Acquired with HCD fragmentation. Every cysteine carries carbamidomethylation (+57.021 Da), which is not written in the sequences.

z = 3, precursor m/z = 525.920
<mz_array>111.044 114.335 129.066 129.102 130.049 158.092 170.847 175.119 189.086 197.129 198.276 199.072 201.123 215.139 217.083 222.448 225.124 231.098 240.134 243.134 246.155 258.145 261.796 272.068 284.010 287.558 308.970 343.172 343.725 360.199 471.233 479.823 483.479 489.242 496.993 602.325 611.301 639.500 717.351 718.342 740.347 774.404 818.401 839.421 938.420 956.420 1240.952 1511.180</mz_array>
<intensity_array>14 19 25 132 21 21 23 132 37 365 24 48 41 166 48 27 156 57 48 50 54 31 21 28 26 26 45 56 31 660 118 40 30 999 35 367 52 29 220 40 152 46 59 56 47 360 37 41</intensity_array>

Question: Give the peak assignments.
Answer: 158.092 -> y1-NH3 | 175.119 -> y1 | 189.086 -> int TD-CO | 199.072 -> int TD-H2O | 215.139 -> a2 | 217.083 -> int TD | 225.124 -> b2-H2O | 231.098 -> int ET | 240.134 -> int EK-H2O | 243.134 -> b2 | 246.155 -> y2 | 258.145 -> int EK | 343.172 -> y3-NH3 | 360.199 -> y3 | 471.233 -> y4-H2O | 489.242 -> y4 | 602.325 -> y5 | 611.301 -> b5-H2O | 717.351 -> y6 | 740.347 -> b6-H2O | 818.401 -> y7 | 956.420 -> b8-H2O

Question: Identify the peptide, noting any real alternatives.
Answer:
* EIEKEETDLENAR (confident)

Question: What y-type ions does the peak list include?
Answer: y1, y2, y3, y4, y5, y6 and y7.